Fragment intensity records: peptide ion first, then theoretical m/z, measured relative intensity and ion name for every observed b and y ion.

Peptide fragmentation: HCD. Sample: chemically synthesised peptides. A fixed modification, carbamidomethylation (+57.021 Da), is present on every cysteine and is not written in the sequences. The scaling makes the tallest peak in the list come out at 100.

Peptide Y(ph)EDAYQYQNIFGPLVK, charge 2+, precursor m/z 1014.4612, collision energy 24
147.113 14 y1
246.181 11 y2
373.080 28 b2
456.318 28 y4
488.106 36 b3
513.340 71 y5
559.144 42 b4
653.861 4 y11^2+
660.408 71 y6
722.207 39 b5
735.393 10 y12^2+
770.912 2 y13^2+
773.492 15 y7
828.425 9 y14^2+
850.266 37 b6
887.535 40 y8
892.946 2 y15^2+
1013.329 22 b7
1015.594 58 y9
1141.387 9 b8
1178.657 100 y10
1255.430 7 b9
1306.715 80 y11
1368.514 24 b10
1469.779 40 y12
1515.583 12 b11
1540.816 8 y13
1572.604 6 b12

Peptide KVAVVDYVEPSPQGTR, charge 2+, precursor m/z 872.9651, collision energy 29
175.119 7 y1
228.171 7 b2
299.208 14 b3
333.188 3 y3
398.276 25 b4
497.345 20 b5
558.299 12 y5
612.372 15 b6
645.331 3 y6
742.384 100 y7
775.435 12 b7
871.427 54 y8
874.503 15 b8
970.495 48 y9
1003.546 17 b9
1133.559 57 y10
1248.585 95 y11
1347.654 83 y12
1446.722 29 y13
1517.759 47 y14
1616.828 11 y15

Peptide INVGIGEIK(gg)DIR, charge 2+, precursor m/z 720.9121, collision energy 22
175.119 9 y1
228.134 45 b2
288.203 38 y2
327.203 20 b3
384.224 28 b4
403.230 12 y3
497.308 28 b5
529.304 3 y8^2+
554.330 5 b6
557.814 9 y9^2+
607.349 66 y10^2+
645.368 15 y4
664.370 27 y11^2+
683.372 7 b7
758.452 14 y5
796.456 5 b8
887.495 12 y6
944.516 100 y7
1038.594 7 b9
1057.600 17 y8
1114.621 55 y9
1153.621 25 b10
1213.690 16 y10
1266.705 5 b11

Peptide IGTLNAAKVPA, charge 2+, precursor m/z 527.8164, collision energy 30
171.113 7 b2
187.108 100 y2
272.160 15 b3
286.176 8 y3
392.240 1 y8^2+
414.271 3 y4
485.308 9 y5
499.287 2 b5
556.345 5 y6
570.325 3 b6
641.362 3 b7
670.388 11 y7
769.457 8 b8
783.472 3 y8
868.525 30 b9
941.541 4 y10

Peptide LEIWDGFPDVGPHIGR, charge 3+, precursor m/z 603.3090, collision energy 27
175.119 3 y1
232.140 10 y2
243.134 100 b2
290.172 3 y5^2+
318.682 4 y6^2+
345.224 4 y3
356.218 22 b3
368.217 20 y7^2+
425.730 1 y8^2+
474.257 86 y9^2+
482.283 1 y4
542.297 6 b4
547.791 11 y10^2+
576.301 29 y11^2+
579.336 9 y5
633.815 54 y12^2+
636.358 22 y6
657.324 4 b5
726.855 56 y13^2+
735.426 12 y7
783.397 19 y14^2+
847.918 3 y15^2+
850.453 4 y8
861.414 1 b7
947.506 55 y9
1094.574 2 y10
1151.596 4 y11
1266.623 4 y12

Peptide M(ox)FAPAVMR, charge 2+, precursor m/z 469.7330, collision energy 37
175.119 24 y1
287.163 11 y5^2+
295.111 29 b2
306.159 5 y2
366.148 17 b3
405.228 7 y3
476.265 12 y4
534.238 5 b5
573.318 100 y5
644.355 36 y6
791.423 9 y7

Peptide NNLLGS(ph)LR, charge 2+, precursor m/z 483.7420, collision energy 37
175.119 69 y1
229.093 100 b2
288.203 37 y2
342.177 31 b3
512.223 8 y4
625.307 11 y5

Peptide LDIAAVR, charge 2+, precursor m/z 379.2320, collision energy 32
175.119 35 y1
229.118 28 b2
274.187 6 y2
342.202 1 b3
345.224 32 y3
416.262 94 y4
529.346 100 y5
644.373 87 y6

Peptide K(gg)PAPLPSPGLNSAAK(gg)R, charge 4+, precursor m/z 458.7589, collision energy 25
175.119 4 y1
244.651 3 y3^2+
254.648 16 b4^2+
280.169 2 y4^2+
311.190 4 b5^2+
323.685 3 y5^2+
340.198 3 b2
343.193 5 y9^3+
359.716 8 b6^2+
403.232 6 b7^2+
404.555 9 y11^3+
411.235 25 b3
417.257 8 y2
437.249 1 y7^2+
465.759 2 y8^2+
488.294 32 y3
508.288 24 b4
514.286 100 y9^2+
536.811 1 b10^2+
557.802 24 y10^2+
559.331 11 y4
593.833 1 b11^2+
606.328 42 y11^2+
621.372 64 b5
637.349 3 b12^2+
646.363 11 y5
760.406 11 y6
805.457 5 b7
873.490 2 y7
930.512 4 y8
1027.564 3 y9

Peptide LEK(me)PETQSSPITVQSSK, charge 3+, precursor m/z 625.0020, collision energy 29
234.145 1 y2
243.134 5 b2
321.177 7 y3
356.697 2 b6^2+
385.245 4 b3
420.727 10 b7^2+
430.248 60 y8^2+
449.235 7 y4
464.243 5 b8^2+
473.764 11 y9^2+
548.304 9 y5
556.285 2 b10^2+
611.340 7 b5
649.352 42 y6
712.388 9 b6
762.436 15 y7
815.936 4 y15^2+
840.446 15 b7
859.488 100 y8
880.457 2 y16^2+
927.478 11 b8
946.520 12 y9
1014.510 20 b9
1033.552 16 y10

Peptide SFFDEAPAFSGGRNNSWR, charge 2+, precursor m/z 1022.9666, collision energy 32
175.119 15 y1
235.108 10 b2
361.198 2 y2
382.176 3 b3
448.230 3 y3
497.203 4 b4
562.273 3 y4
590.784 2 y10^2+
626.246 3 b5
674.829 18 y12^2+
676.316 5 y5
710.347 42 y13^2+
774.869 100 y14^2+
832.382 6 y15^2+
905.916 5 y16^2+
1180.561 2 y10
1348.651 6 y12
1369.617 2 b13
1483.660 2 b14
1684.735 1 b16
1870.814 3 b17